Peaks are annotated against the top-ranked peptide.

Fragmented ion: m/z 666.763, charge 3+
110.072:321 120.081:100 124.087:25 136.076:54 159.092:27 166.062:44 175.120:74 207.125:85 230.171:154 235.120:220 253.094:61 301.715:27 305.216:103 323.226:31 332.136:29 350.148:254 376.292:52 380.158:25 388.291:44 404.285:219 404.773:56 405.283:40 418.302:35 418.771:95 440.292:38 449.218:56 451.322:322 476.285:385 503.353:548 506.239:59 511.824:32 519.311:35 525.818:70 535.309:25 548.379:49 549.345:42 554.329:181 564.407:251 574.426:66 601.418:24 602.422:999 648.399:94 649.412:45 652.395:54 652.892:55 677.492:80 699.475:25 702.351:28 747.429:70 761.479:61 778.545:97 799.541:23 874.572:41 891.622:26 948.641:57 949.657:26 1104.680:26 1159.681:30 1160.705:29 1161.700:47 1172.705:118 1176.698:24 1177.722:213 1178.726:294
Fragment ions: {"y1": 451.322, "y2": 564.407, "y3": 677.492, "y4": 778.545, "y5": 891.622, "y6": 948.641, "b1": 404.285, "b2": 503.353, "b3": 602.422, "b4": 699.475, "b5^2": 418.771, "b6^2": 476.285, "b7^2": 525.818, "b8^2": 554.329, "b10-H2O^2": 652.395, "a1": 376.292, "a3": 574.426, "internal-PH-CO": 207.125, "internal-PH": 235.120, "internal-HD": 253.094, "internal-PHD": 350.148, "internal-VPHD": 449.218, "internal-PHDVG": 506.239, "H immonium": 110.072, "tag ion": 305.216, "b10-H2O^2 iso1": 652.892}
Putative IDs:
1. [+304.2071]-VVVPHDVGLTILK[+304.2071]	99%
Elemental formula: C81[13C]14H162N18[15N]4O23
Protein match: Heat shock 70 kDa protein 12B (Hspa12b, Q9CZJ2)
Organism: Mus musculus
Neutral mass: 1997.267 Da
Residues whose order the peaks leave open: none

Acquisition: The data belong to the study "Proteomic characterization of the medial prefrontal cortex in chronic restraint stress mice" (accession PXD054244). Source organism: Mus musculus. Experimental condition: material: medial prefrontal cortex. Protease for the digest: trypsin. The experiment used Orbitrap Fusion Lumos as its mass spectrometer.